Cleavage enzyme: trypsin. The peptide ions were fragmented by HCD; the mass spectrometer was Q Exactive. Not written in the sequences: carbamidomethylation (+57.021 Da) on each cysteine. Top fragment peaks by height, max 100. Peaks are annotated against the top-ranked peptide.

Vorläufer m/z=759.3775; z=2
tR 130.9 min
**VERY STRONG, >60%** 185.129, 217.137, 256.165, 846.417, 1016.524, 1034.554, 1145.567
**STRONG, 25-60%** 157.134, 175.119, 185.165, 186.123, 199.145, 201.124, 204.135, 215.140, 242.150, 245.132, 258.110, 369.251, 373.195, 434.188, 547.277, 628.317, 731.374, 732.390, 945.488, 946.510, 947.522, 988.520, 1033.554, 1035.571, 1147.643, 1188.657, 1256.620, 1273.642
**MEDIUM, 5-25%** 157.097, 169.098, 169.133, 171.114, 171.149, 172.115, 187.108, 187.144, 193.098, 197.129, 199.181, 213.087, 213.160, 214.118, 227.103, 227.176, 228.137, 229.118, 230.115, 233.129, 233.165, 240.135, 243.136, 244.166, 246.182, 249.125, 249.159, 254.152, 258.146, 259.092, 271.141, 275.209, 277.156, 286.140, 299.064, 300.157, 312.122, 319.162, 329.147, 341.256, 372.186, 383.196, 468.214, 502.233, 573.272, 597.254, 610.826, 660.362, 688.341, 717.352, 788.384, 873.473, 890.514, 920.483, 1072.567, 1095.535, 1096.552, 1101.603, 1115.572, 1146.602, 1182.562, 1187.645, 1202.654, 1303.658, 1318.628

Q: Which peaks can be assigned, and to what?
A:
a(2)	217.14
y(10)	1016.52
y(8)	846.42
y(11)	1145.57
y(9)	945.49
y(4)	434.19
y(2)-H2O	186.12
y(2)	204.14
y(12)-H2O²⁺	628.32
y(5)	547.28
b(3)	373.20
y(12)-NH3	1256.62
y(12)	1273.64
b(2)	245.13
y(6)	660.36
y(3)	319.16
internal-QEA	329.15
b(5)	573.27
internal-EAV	300.16
y(2)-NH3	187.11
b(4)	502.23
internal-AVD	286.14
b(11)-NH3	1182.56

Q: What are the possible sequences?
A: MLQEAVDALIDN(deam)GK
Match probability: 0.99

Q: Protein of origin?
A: DNA-directed RNA polymerase subunit beta' (rpoC, O67763), residues 429 to 442.

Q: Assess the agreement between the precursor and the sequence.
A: Theoretical m/z 759.3794; mass error -2.5 ppm.

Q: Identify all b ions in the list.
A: b2, b3, b4 and b5.